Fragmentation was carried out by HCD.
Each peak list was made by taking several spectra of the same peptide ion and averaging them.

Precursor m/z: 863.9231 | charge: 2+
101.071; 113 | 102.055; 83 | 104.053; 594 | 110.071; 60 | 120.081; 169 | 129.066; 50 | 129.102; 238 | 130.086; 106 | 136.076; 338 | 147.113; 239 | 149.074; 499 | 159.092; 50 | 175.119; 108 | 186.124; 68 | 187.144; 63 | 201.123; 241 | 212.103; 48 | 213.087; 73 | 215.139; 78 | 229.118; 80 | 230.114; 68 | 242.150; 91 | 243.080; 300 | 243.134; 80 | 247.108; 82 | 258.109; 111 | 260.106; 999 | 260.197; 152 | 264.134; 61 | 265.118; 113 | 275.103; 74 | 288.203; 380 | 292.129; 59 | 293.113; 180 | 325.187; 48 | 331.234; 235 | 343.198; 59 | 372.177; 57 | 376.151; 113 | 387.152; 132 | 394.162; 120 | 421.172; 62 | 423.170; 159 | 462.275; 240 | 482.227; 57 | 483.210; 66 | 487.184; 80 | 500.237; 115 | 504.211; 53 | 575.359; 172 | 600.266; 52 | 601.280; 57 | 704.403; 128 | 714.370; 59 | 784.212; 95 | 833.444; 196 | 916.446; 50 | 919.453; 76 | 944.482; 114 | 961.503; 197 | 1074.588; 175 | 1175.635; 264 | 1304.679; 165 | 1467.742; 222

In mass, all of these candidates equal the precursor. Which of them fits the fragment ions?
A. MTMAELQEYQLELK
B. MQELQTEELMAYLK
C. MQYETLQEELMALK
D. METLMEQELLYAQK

C, peptide MQYETLQEELMALK. A count of matched b and y ions gives 2 for A, 4 for B, 14 for C and 1 for D.

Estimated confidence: confident
Labelled peaks:
| m/z | ion |
|---|---|
| 101.071 | imm(Q) |
| 102.055 | imm(E) |
| 104.053 | imm(M) |
| 129.102 | y(1)-H2O |
| 130.086 | y(1)-NH3 |
| 136.076 | imm(Y) |
| 147.113 | y(1) |
| 187.144 | int. TL-CO |
| 215.139 | int. TL |
| 230.114 | int. QE-CO |
| 242.150 | int. LQ |
| 243.080 | b(2)-NH3 |
| 243.134 | int. EL |
| 258.109 | int. QE |
| 260.106 | b(2) |
| 260.197 | y(2) |
| 264.134 | int. QY-CO |
| 265.118 | int. YE-CO |
| 275.103 | int. YE-H2O |
| 292.129 | int. QY |
| 293.113 | int. YE |
| 325.187 | int. TLQ-H2O |
| 331.234 | y(3) |
| 343.198 | int. TLQ |
| 372.177 | int. EEL |
| 376.151 | int. YET-H2O |
| 387.152 | int. QEE |
| 394.162 | int. YET |
| 421.172 | int. QYE |
| 423.170 | b(3) |
| 462.275 | y(4) |
| 500.237 | int. LQEE |
| 575.359 | y(5) |
| 704.403 | y(6) |
| 833.444 | y(7) |
| 944.482 | y(8)-NH3 |
| 961.503 | y(8) |
| 1074.588 | y(9) |
| 1175.635 | y(10) |
| 1304.679 | y(11) |
| 1467.742 | y(12) |